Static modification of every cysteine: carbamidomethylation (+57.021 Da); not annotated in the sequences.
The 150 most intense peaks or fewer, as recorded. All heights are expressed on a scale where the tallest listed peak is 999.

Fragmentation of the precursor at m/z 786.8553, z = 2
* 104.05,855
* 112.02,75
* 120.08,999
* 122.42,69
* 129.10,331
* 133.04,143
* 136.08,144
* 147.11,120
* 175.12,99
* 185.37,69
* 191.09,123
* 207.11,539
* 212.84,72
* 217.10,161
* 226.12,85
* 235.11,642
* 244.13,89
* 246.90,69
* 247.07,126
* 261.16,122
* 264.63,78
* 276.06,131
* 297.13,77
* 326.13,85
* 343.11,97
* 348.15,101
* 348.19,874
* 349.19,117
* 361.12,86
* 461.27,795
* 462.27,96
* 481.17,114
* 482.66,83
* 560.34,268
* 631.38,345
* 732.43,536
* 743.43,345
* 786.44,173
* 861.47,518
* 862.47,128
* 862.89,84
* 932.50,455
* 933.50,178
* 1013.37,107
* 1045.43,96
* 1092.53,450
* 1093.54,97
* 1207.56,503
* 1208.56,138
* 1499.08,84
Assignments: y1 (147.11); y2 (261.16); y3 (348.19); y4 (461.27); y5 (560.34); y6 (631.38); y7 (732.43); y8 (861.47); y9 (932.50); y10 (1092.53); y11 (1207.56); b2 (235.11); b4 (481.17); b9 (1013.37); y1-H2O (129.10); y2-NH3 (244.13); b2-H2O (217.10); a2 (207.11); int. MD (247.07); int. DC (276.06); int. CAE-H2O (343.11); int. CAE (361.12); immonium M (104.05); immonium F (120.08); immonium C(cam) (133.04); y3 isotope (349.19); y4 isotope (462.27); y8 isotope (862.47); y9 isotope (933.50); y10 isotope (1093.54); y11 isotope (1208.56)
Sequences that fit:
1) FSMDCAETAVLSNK, probability 0.99
Theoretical neutral mass: 1571.6960 Da
Precursor mass error: +0.0 ppm
Intensity explained: 83%
Bond coverage: 12 of 13
Protein: Neurexin-3 (NRXN3, F6SYF6)
Taxon: Macaca mulatta
Neutral mass: 1571.696 Da
Order not fixed by the main ion series: F1-S2

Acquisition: Origin (species): Macaca mulatta. Enzyme: trypsin. These are HCD spectra acquired on Q Exactive.